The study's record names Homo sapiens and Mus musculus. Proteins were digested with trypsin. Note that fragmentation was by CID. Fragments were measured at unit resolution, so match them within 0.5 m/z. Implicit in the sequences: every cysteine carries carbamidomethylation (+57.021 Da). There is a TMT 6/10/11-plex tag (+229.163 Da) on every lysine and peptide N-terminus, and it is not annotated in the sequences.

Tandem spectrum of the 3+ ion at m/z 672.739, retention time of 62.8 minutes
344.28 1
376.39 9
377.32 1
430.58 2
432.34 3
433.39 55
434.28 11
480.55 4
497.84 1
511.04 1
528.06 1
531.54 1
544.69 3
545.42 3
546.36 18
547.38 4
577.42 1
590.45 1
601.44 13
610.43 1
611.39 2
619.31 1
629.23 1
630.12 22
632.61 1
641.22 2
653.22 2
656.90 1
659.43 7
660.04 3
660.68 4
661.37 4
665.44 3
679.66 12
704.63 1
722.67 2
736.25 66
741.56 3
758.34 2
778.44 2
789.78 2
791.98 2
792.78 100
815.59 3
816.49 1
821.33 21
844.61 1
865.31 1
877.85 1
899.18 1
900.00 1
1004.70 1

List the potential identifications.
1. NLHHEVELGVLLGK	99%

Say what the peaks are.
376.39 is y1, 377.32 is y1 iso1, 433.39 is y2, 434.28 is y2 iso1, 480.55 is b6^2, 544.69 is b7^2, 546.36 is y3, 547.38 is y3 iso1, 601.44 is b8^2, 630.12 is b9^2, 659.43 is y4, 679.66 is b10^2, 736.25 is b11^2, 741.56 is y5-NH3, 758.34 is y5, 792.78 is b12^2, 815.59 is y6, 816.49 is y6 iso1, 821.33 is b13^2

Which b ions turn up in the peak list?
b6, b7, b8, b9, b10, b11, b12 and b13.

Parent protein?
Oxaloacetate tautomerase FAHD1, mitochondrial (Fahd1, Q8R0F8, Mus musculus), residues 64 to 77.